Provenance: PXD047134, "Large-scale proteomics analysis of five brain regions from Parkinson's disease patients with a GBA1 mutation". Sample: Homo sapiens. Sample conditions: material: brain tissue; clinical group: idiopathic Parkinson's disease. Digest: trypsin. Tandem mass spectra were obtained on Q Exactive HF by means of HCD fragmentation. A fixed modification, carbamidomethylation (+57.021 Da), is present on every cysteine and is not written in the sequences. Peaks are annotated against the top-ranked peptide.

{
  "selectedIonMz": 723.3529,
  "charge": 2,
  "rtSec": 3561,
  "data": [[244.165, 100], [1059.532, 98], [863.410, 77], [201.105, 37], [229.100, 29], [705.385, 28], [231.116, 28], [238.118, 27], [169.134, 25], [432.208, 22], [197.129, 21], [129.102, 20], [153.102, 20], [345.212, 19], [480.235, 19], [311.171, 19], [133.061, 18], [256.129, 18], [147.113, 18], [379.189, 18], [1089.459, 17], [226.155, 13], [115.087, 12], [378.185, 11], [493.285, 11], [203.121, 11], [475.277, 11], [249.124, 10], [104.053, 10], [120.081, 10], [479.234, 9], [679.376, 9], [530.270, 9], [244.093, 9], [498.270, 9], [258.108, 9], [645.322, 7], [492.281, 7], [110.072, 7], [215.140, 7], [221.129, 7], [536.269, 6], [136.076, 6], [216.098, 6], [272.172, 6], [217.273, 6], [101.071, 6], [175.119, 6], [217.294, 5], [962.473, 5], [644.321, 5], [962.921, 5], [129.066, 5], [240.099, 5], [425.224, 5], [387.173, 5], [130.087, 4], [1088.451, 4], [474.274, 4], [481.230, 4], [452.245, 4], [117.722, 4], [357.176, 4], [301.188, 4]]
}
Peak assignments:
147.113	y1
536.269	y5
863.410	y8
432.208	y8(2+)
962.473	y9
1059.532	y10
530.270	y10(2+)
644.321	y12(2+)
256.129	b3
387.173	b4
129.102	y1-H2O
130.087	y1-NH3
238.118	b3-H2O
425.224	PMPV internal
101.071	imm. Q
104.053	imm. M
Leading candidate: ASPMPVPTESSSQK
How sure: 99%
PTMs: none | Molecular formula: C60H100N16O23S | Calculated monoisotopic mass: 1444.6868 Da | Mass error: +3.1 ppm | Share of listed intensity explained: 34% | From protein: Protein piccolo (PCLO, Q9Y6V0) | Position in protein: 1134-1147 | Organism: Homo sapiens | Precursor neutral mass: 1444.691 Da | Order not shown by the fragments: A1-S2, P7-E9, S10-Q13